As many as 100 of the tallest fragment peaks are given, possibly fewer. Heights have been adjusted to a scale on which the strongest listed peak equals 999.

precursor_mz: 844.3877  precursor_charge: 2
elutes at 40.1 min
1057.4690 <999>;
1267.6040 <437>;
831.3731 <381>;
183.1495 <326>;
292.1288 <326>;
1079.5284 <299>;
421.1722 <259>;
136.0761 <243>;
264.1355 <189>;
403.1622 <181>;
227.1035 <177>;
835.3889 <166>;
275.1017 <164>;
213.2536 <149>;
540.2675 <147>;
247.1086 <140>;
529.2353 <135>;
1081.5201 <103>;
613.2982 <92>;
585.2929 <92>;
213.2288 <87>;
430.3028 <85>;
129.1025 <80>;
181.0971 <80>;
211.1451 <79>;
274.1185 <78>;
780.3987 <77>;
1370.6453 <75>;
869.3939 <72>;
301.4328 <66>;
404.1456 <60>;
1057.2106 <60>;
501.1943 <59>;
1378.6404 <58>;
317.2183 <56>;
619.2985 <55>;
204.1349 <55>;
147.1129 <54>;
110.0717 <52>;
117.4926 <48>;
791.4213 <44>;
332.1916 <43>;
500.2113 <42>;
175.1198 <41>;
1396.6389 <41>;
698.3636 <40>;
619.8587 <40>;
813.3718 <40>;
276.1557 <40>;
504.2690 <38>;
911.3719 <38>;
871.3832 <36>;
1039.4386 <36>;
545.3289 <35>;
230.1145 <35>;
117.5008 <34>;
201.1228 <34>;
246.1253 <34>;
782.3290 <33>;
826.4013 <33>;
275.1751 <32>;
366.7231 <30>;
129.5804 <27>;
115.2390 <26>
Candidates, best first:
* QYEPIPEPDDVEEK | almost certain, 99%
Modified residues: none; Elemental formula: C74H110N16O29; Calculated mass: 1686.7625 Da; Error: -1.0 ppm; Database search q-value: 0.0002; Protein: Organic solute transporter subunit alpha (slc51a, Q66I08); Protein's organism: Danio rerio; Residues whose order the peaks leave open: Q1-Y2, P4-I5, P6-E7, P8-D9, V11-E12
Peak assignments: 129.10: y(1)-H2O; 136.08: immonium Y; 147.11: y(1); 183.15: internal-PI-CO; 211.15: internal-PI; 227.10: internal-EP; 264.14: a(2); 274.12: b(2)-H2O; 275.10: b(2)-NH3; 276.16: y(2); 292.13: b(2); 403.16: b(3)-H2O; 404.15: b(3)-NH3; 421.17: b(3); 500.21: b(4)-H2O; 501.19: b(4)-NH3; 504.27: y(4); 529.24: y(9)^2; 613.30: b(5)-H2O; 619.30: y(5); 813.37: y(7)-H2O; 831.37: y(7); 835.39: precursor-H2O^2; 1057.47: y(9); 1267.60: y(11); 1378.64: y(12)-H2O; 1396.64: y(12)

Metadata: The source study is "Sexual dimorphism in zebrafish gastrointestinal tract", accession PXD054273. The sample was taken from Danio rerio. Recorded for this sample: material: gastrointestinal tract. Digestion: trypsin. Spectra were acquired by HCD fragmentation; the instrument was Q Exactive HF.